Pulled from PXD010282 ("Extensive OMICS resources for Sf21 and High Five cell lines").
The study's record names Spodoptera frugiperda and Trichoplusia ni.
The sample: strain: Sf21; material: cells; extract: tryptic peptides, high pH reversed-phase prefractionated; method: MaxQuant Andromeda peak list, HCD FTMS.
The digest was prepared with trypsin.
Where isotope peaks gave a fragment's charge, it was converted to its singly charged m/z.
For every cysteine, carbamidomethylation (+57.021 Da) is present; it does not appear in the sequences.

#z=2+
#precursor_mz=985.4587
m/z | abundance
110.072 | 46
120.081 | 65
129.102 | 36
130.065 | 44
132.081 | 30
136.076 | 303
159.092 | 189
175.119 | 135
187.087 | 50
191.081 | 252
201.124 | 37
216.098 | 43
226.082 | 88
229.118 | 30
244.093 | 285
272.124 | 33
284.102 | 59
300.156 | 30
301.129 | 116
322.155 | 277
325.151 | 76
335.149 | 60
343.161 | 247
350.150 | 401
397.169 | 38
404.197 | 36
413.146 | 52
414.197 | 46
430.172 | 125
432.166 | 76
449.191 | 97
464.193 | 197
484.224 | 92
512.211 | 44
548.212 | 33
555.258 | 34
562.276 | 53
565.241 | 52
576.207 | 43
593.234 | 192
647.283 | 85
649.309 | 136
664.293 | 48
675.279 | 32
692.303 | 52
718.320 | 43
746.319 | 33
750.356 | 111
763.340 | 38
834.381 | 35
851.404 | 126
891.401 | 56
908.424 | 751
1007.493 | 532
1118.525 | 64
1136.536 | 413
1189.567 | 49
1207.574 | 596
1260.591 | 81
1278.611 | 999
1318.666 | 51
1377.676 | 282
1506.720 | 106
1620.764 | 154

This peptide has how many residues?
17 residues in total.

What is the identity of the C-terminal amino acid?
Residue: arginine (R).

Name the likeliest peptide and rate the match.
- YWNEVAAEVGTTSLNCR (prob. 0.99)

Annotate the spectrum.
175.119  y1
335.149  y2
449.191  y3
562.276  y4
649.309  y5
750.356  y6
851.404  y7
908.424  y8
1007.493  y9
1136.536  y10
1207.574  y11
1278.611  y12
1377.676  y13
1506.720  y14
1620.764  y15
350.150  b2
464.193  b3
593.234  b4
692.303  b5
763.340  b6
834.381  b7
432.166  y3-NH3
891.401  y8-NH3
1118.525  y10-H2O
1189.567  y11-H2O
1260.591  y12-H2O
576.207  b4-NH3
675.279  b5-NH3
746.319  b6-NH3
322.155  a2
565.241  a4
201.124  int SL
216.098  int NE-CO
226.082  int NE-H2O
229.118  int EV
244.093  int NE
272.124  int AAE
300.156  int EVA
301.129  int WN
325.151  int NEV-H2O
343.161  int NEV
414.197  int NEVA
430.172  int WNE
136.076  Y immonium
159.092  W immonium

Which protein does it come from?
SFRICE_029754 (LOC118280626, A0A2H1W7R5, Spodoptera frugiperda), residues 43 to 59 (other genes whose proteins hold it: 1).

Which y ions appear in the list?
y1, y2, y3, y4, y5, y6, y7, y8, y9, y10, y11, y12, y13, y14 and y15.

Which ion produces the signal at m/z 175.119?
The peak at m/z 175.119 comes from y1, that is, the last residue (R), charge 1+.